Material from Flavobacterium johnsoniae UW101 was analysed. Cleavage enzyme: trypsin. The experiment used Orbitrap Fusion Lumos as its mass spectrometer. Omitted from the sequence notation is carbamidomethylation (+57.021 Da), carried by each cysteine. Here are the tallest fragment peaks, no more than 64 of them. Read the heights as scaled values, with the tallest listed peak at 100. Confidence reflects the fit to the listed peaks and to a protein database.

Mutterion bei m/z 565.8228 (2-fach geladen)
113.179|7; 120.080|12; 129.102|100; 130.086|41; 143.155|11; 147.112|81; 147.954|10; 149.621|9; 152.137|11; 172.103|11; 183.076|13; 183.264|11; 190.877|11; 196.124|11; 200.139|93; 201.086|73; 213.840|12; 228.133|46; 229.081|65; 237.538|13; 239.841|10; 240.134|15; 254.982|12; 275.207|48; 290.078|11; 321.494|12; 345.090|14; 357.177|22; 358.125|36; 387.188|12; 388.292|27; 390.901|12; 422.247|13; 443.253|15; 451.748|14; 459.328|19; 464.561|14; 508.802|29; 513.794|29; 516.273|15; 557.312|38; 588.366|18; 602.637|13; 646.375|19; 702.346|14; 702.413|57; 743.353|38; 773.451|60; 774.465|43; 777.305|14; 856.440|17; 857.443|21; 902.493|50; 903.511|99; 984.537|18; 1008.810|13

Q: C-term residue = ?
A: The residue is lysine (K).

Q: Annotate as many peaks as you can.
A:
147.112: y1
275.207: y2
388.292: y3
646.375: y5
774.465: y6
903.511: y7
508.802: y8++
228.133: b2
357.177: b3
743.353: b6
856.440: b7
984.537: b8
129.102: y1-H2O
130.086: y1-NH3
443.253: y7-H2O++
200.139: a2
557.312: parent-NH3++
387.188: int(EKE)

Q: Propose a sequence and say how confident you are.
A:
1. NLEKEEIKK 99%

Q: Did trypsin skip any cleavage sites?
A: 2, located after K4 and K8.

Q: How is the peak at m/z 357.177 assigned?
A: m/z 357.177 = b3; the first 3 residues (NLE), charge 1+.

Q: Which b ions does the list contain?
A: b2, b3, b6, b7 and b8.